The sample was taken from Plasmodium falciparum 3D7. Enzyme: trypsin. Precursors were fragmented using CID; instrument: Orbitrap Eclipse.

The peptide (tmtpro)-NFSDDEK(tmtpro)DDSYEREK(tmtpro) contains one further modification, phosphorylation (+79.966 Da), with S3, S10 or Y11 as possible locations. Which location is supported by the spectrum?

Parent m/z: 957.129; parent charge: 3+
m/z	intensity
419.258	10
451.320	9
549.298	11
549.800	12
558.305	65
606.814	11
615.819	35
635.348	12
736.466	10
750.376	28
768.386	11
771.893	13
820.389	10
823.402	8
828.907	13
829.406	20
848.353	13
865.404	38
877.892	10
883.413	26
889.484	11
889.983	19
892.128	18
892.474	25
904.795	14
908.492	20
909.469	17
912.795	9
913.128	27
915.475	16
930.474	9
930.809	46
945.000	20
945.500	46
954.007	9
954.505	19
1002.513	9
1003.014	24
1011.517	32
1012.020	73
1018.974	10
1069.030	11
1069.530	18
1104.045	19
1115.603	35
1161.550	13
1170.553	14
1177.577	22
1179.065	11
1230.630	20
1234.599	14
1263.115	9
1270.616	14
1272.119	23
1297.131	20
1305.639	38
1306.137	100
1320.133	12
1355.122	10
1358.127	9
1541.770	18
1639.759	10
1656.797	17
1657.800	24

The modification must be on S3, not on S10, to fit y6²⁺ at 558.305, y7²⁺ at 615.819 and y6 at 1115.603. y6²⁺ at 558.305, y7²⁺ at 615.819 and y6 at 1115.603 can be explained by S3 but not by Y11. The peptide is (tmtpro)-NFS(ph)DDEK(tmtpro)DDSYEREK(tmtpro); the site is S3.

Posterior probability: 99%
Assignments: y11²⁺ 13C = 1012.02, y6²⁺ = 558.31, y10-NH3²⁺ = 945.50, b5-H3PO4 = 865.40, y6 = 1115.60, y7²⁺ = 615.82, y11²⁺ = 1011.52, b4-H3PO4 = 750.38, y11-NH3²⁺ = 1003.01, b9-H3PO4 13C = 1657.80, y7 = 1230.63, b9-H3PO4²⁺ 13C = 829.41, y10-H2O²⁺ = 945.00, y10²⁺ 13C = 954.51, y9²⁺ 13C = 889.98, y12²⁺ 13C = 1069.53, b8-H3PO4 = 1541.77, b9-H3PO4 = 1656.80, b9-H3PO4²⁺ = 828.91, b4 = 848.35, b3-H3PO4 = 635.35, y9²⁺ = 889.48, y12²⁺ = 1069.03, y7-H2O²⁺ = 606.81, b2-NH3 = 549.30, b9²⁺ = 877.89, b1 = 419.26, y3 = 736.47, b8 = 1639.76, y10²⁺ = 954.01, y1 = 451.32, y11-H2O²⁺ = 1002.51